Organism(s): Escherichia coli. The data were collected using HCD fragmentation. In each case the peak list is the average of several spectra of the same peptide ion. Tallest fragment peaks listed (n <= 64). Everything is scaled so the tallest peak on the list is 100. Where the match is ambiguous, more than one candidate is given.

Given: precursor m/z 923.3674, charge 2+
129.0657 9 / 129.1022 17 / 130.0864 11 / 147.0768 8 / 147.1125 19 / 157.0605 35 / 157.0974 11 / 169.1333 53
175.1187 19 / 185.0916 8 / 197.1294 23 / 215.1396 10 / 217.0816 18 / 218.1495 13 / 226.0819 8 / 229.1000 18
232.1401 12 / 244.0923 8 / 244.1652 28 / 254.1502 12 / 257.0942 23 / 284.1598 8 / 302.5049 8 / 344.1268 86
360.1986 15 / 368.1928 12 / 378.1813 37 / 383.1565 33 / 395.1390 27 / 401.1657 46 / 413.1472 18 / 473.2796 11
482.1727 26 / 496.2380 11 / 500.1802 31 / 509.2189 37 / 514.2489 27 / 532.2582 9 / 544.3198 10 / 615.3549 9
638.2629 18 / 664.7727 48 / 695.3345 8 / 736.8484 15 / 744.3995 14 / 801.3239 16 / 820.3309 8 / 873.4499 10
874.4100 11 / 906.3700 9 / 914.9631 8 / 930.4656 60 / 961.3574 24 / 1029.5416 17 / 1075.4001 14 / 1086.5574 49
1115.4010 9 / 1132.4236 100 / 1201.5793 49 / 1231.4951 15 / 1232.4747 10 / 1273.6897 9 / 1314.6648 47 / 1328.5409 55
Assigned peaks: y1 147.1125 | y2 218.1495 | y3 378.1813 | y4 509.2189 | y5 638.2629 | y6 801.3239 | y7 961.3574 | y8 1075.4001 | y9 1132.4236 | y10 1231.4951 | y11 1328.5409 | y11++ 664.7727 | b2 257.0942 | b3 344.1268 | y1-H2O 129.1022 | y1-NH3 130.0864 | y9-NH3 1115.4010 | b4-H2O 413.1472 | b5-H2O 500.1802 | a2 229.1000 | internal VG 157.0974 | internal PV-CO 169.1333 | internal SP 185.0916 | internal PV 197.1294 | internal PVG 254.1502 | internal SPV 284.1598 | internal PVGN 368.1928
Sequences that fit:
- C[+39.9949]LSSSPVGNC[+57.0215]YEMC[+57.0215]AK [0.99]
PTMs: cyclised carbamidomethylation on C1, carbamidomethylation on C10 and carbamidomethylation on C14
Calculated mass: 1844.7202 Da
Intensity explained: 51%
Bonds covered: 13 of 15
Order not shown by the fragments: C1-L2